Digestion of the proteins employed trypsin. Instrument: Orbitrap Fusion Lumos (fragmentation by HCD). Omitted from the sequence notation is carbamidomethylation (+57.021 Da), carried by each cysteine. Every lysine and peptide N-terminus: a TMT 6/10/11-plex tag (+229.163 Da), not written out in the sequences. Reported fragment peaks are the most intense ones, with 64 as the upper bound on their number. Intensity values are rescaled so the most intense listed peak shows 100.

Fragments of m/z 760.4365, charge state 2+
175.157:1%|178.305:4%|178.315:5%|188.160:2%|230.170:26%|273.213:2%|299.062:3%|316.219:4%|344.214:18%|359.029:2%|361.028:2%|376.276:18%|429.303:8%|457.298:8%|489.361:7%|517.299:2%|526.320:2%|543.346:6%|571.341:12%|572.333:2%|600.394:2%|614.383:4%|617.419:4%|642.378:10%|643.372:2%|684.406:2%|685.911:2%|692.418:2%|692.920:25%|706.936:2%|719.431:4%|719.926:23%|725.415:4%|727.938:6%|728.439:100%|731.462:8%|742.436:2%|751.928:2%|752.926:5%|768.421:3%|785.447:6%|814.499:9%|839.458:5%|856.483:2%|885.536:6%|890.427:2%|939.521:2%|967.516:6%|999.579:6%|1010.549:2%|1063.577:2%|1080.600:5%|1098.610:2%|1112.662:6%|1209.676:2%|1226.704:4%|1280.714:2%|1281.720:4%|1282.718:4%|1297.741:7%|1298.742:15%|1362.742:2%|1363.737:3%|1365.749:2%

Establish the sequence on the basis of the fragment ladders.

Neutral precursor mass: 1518.858 Da, from m/z 760.4365 at charge 2+.

From the C-terminus, the y series, with water plus one proton (19.018) as its origin:
y1 376.276: +357.258 = K(+229.16)
y2 489.361: +113.085 = L/I
y3 617.419: +128.058 = Q
y4 731.462: +114.043 = N
y? 1063.577: +332.115 = a stretch of undetermined residues
Gap from the last y ion to MH+: 456.29 = a gap (could be A + R, or L/I + N, or Q + V, after taking off the terminal +229.16, in either order)

b series | from N-terminus | start H+ (1.007):
b1 344.214: +343.207 = N with the terminal +229.16
b2 457.298: +113.084 = L/I
b3 571.341: +114.043 = N
b4 642.378: +71.037 = A

From b 642.378, y 731.462 and the neutral mass: 147.03 = M(+15.99)

The peptide assignment is NLNAM(+15.99)NQLK, for which the calculated mass is 1518.859 Da. The steps do not tell L from I, so the letters chosen there are not shown by the ladders.

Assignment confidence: very strong
Marked peaks:
| m/z | ion |
|---|---|
| 230.170 | intact tag |
| 316.219 | a1 |
| 344.214 | b1 |
| 376.276 | y1 |
| 429.303 | a2 |
| 457.298 | b2 |
| 489.361 | y2 |
| 543.346 | a3 |
| 571.341 | b3 |
| 600.394 | y3-NH3 |
| 614.383 | a4 |
| 617.419 | y3 |
| 642.378 | b4 |
| 725.415 | b5-CH4SO |
| 728.439 | precursor-CH4SO(2+) |
| 731.462 | y4 |
| 751.928 | precursor-NH3(2+) |
| 814.499 | y5-CH4SO |
| 839.458 | b6-CH4SO |
| 885.536 | y6-CH4SO |
| 967.516 | b7-CH4SO |
| 999.579 | y7-CH4SO |
| 1063.577 | y7 |
| 1080.600 | b8-CH4SO |
| 1112.662 | y8-CH4SO |